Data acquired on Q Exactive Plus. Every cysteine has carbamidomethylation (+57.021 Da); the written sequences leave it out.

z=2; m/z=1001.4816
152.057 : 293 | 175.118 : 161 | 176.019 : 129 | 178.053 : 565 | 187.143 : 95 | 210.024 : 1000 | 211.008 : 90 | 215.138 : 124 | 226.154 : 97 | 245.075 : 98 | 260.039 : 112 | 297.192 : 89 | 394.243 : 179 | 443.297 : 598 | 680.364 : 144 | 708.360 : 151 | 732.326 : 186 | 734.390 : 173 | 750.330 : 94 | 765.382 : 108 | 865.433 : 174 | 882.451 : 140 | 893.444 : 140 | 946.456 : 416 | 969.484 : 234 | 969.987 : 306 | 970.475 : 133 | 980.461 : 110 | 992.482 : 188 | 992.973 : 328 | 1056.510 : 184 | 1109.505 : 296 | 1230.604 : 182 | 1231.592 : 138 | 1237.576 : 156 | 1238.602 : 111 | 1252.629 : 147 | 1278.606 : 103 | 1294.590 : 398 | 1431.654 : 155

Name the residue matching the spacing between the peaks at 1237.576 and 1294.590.
The peaks are 57.014 apart, matching glycine (G) with residue mass 57.021.

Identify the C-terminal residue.
Arginine, i.e. R.

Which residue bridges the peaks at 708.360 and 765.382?
A difference of 57.022 is observed; it matches glycine (G), residue mass 57.021.

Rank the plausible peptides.
TLLDQHGQYPVWM(ox)NQR
Confidence in the match: confident

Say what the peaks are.
| m/z | ion |
|---|---|
| 175.118 | y(1) |
| 750.330 | y(5) |
| 946.456 | y(7) |
| 1109.505 | y(8) |
| 1237.576 | y(9) |
| 1294.590 | y(10) |
| 1431.654 | y(11) |
| 215.138 | b(2) |
| 708.360 | b(6) |
| 765.382 | b(7) |
| 893.444 | b(8) |
| 1056.510 | b(9) |
| 1252.629 | b(11) |
| 882.451 | y(7)-CH4SO |
| 1230.604 | y(10)-CH4SO |
| 187.143 | a(2) |
| 680.364 | a(6) |
| 969.484 | prec-CH4SO++ |
| 992.482 | prec-H2O++ |
| 992.973 | prec-NH3++ |
| 969.987 | prec-CH4SO++ isotope |
| 970.475 | prec-CH4SO++ 2nd isotope |
| 1231.592 | y(10)-CH4SO isotope |

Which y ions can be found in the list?
y1, y5, y7, y8, y9, y10 and y11.

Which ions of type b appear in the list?
b2, b6, b7, b8, b9 and b11.

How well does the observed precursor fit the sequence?
The calculated m/z is 1001.4836, so the error is -2.0 ppm.

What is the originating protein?
Protein LLP homolog (Llph, Q9D945), residues 89 to 104.